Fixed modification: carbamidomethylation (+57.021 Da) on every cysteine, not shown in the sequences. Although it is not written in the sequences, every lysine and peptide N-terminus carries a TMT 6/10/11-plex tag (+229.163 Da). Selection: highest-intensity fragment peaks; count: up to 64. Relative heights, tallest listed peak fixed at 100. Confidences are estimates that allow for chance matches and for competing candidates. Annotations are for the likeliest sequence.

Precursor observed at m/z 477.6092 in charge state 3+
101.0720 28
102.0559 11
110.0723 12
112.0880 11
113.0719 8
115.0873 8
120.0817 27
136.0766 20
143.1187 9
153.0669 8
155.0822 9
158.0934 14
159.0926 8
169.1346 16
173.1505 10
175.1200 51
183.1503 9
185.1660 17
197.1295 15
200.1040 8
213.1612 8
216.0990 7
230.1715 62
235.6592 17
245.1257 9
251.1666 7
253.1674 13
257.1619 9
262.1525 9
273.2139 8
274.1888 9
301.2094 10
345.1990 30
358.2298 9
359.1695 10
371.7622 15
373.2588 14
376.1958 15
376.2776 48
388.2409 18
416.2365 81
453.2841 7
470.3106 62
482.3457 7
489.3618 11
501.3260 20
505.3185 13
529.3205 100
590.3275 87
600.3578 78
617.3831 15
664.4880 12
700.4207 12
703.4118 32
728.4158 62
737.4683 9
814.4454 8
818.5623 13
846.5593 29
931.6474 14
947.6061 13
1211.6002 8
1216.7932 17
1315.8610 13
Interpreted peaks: {"175.1200": "y1 +R", "262.1525": "y2 +S", "376.1958": "y3 +N", "590.3275": "y5 +LT", "703.4118": "y6 +I", "345.1990": "b1 +D", "416.2365": "b2 +A", "529.3205": "b3 +I", "600.3578": "b4 +A", "728.4158": "b5 +Q", "158.0934": "y1-NH3", "245.1257": "y2-NH3", "359.1695": "y3-NH3", "814.4454": "y7-NH3", "388.2409": "a2", "501.3260": "a3", "700.4207": "a5", "200.1040": "internal AQ", "216.0990": "internal TN", "101.0720": "Q immonium", "112.0880": "R-NH3 immonium", "230.1715": "intact tag"}
Match: DAIAQILTNSR, probability 99%
Mods: only the fixed ones; Elemental formula: C58[13C]4H108N17[15N]O20; Calculated monoisotopic mass: 1429.8092 Da; Share of listed intensity explained: 56%; Bonds covered: 9 of 10; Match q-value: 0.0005; Protein match: Fumarate hydratase class I (fumA, Q0K8Q6); Position in protein: 46-56; Species: Cupriavidus necator

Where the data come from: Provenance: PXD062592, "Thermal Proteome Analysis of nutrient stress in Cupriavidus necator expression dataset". Organism(s): Cupriavidus necator H16. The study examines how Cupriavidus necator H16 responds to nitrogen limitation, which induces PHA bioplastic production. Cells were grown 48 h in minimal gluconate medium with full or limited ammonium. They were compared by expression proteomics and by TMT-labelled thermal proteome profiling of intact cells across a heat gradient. Recorded for this sample: strain: H16; material: cells. The proteins had been digested by trypsin. The instrument in this experiment was Q Exactive. The peak lists were processed by MaxQuant, which moves fragments of known charge to their 1+ m/z.